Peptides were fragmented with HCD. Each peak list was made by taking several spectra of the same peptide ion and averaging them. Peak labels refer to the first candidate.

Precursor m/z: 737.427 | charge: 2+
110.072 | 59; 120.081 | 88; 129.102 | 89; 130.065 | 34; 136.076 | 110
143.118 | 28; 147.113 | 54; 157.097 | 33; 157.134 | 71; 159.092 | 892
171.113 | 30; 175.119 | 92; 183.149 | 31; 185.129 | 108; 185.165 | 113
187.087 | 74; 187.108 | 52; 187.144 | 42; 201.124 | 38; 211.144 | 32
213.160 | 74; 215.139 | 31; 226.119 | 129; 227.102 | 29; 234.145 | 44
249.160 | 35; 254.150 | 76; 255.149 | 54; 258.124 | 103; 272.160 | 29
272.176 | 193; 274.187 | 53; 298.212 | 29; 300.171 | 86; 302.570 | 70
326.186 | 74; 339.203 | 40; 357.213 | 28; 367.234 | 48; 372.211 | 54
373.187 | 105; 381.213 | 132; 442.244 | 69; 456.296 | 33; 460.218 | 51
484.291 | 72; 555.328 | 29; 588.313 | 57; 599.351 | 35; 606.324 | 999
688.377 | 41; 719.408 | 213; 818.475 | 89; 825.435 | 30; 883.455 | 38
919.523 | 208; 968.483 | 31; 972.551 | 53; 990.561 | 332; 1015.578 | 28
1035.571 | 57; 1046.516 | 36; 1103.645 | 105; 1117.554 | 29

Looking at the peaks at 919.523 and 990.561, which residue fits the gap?
Subtraction gives 71.038, which matches the residue mass of alanine (A) (71.037).

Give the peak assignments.
120.081 → imm F
129.102 → y1-H2O
147.113 → y1
157.134 → a2
159.092 → imm W
183.149 → int. IP-CO
185.129 → b2
185.165 → int. VI-CO
201.124 → int. TV
211.144 → int. IP
213.160 → int. VI
226.119 → int. PQ
234.145 → y2
254.150 → int. ATV-H2O
258.124 → int. AW
272.160 → int. ATV
272.176 → int. WL-CO
300.171 → int. WL
339.203 → int. IPQ
373.187 → int. PQF
381.213 → y3
442.244 → int. AWLA
456.296 → a4
460.218 → int. PQFS
484.291 → b4
555.328 → b5
588.313 → y5-H2O
606.324 → y5
719.408 → y6
818.475 → y7
919.523 → y8
972.551 → y9-H2O
990.561 → y9
1103.645 → y10

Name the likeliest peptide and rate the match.
LAWLATVIPQFSK
Chance of being right: 99%
Lower-ranked matches: none found